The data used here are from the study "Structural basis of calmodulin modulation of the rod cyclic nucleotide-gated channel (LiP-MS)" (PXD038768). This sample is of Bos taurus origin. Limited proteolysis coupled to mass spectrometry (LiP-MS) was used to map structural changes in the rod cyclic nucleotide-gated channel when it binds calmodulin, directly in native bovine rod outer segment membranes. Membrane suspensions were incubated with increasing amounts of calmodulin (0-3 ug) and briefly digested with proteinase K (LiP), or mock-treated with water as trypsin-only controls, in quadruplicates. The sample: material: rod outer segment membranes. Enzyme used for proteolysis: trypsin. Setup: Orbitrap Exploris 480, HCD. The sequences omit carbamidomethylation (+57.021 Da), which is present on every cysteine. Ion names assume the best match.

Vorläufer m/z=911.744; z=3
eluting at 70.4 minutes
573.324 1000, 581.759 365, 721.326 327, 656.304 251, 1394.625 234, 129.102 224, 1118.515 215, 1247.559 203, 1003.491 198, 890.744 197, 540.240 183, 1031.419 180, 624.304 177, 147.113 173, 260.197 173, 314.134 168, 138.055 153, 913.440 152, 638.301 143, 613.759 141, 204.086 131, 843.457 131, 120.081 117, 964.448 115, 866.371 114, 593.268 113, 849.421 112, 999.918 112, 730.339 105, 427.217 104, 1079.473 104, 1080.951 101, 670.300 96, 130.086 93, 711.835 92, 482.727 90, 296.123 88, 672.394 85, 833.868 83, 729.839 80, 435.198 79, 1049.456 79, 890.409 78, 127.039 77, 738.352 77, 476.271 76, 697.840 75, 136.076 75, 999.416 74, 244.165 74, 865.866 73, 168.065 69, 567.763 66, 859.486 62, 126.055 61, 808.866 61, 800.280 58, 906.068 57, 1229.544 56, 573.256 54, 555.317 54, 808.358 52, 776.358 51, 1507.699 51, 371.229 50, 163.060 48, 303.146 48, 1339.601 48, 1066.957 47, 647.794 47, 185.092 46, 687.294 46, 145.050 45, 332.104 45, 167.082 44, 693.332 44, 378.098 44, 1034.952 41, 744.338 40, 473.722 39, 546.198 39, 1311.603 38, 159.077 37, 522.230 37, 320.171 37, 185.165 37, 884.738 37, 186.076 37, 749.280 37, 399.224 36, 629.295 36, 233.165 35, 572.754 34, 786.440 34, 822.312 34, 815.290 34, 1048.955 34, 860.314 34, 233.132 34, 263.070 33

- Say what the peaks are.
  y(1) at 147.113; y(2) at 260.197; y(4) at 476.271; y(5) at 573.324; y(6) at 672.394; y(7) at 786.440; y(8) at 843.457; y(9) at 1003.491; y(10) at 1118.515; y(11) at 1247.559; y(12) at 1394.625; y(13) at 1507.699; b(2) at 320.171; b(3) at 435.198; b(4) at 522.230; b(5) at 593.268; b(6) at 721.326; b(7) at 849.421; b(8) at 964.448; b(8)^2 at 482.727; b(9) at 1079.473; b(9)^2 at 540.240; b(10)^2 at 613.759; b(11) at 1339.601; b(11)^2 at 670.300; b(13)^2 at 808.358; b(14)^2 at 865.866; b(17)^2 at 1031.419; b(18)^2 at 1080.951; y(1)-H2O at 129.102; y(1)-NH3 at 130.086; y(3)-H2O at 371.229; y(5)-H2O at 555.317; y(11)-H2O at 1229.544; b(2)-NH3 at 303.146; b(8)-H2O^2 at 473.722; a(6) at 693.332; a(11) at 1311.603; p-CH4SO^3 at 890.409; p-NH3^3 at 906.068; internal-SA at 159.077; internal-PS-H2O at 167.082; internal-PS at 185.092; internal-DM[+15.9949] at 263.070; internal-PSE-H2O at 296.123; internal-PSE at 314.134; internal-CGN at 332.104; internal-DDM[+15.9949] at 378.098; internal-PSEL at 427.217; imm. F at 120.081; imm. Y at 136.076; b(13)^2 M+1 at 808.866; b(14)^2 M+1 at 866.371; p-CH4SO^3 M+1 at 890.744

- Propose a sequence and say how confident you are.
  YRDSAQKDDM[+15.9949]IFEDCGNVPSELK, probability 0.99

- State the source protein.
  Sodium/potassium-transporting ATPase subunit beta (ATP1B1, G3MWR4), residues 112 to 134.

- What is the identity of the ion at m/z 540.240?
  The signal at m/z 540.240 is annotated b(9)^2: the first 9 residues (YRDSAQKDD), charge 2+.

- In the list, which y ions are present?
  y1, y2, y4, y5, y6, y7, y8, y9, y10, y11, y12 and y13.

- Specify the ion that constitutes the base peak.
  m/z 573.324: y(5), the last 5 residues (PSELK), charge 1+.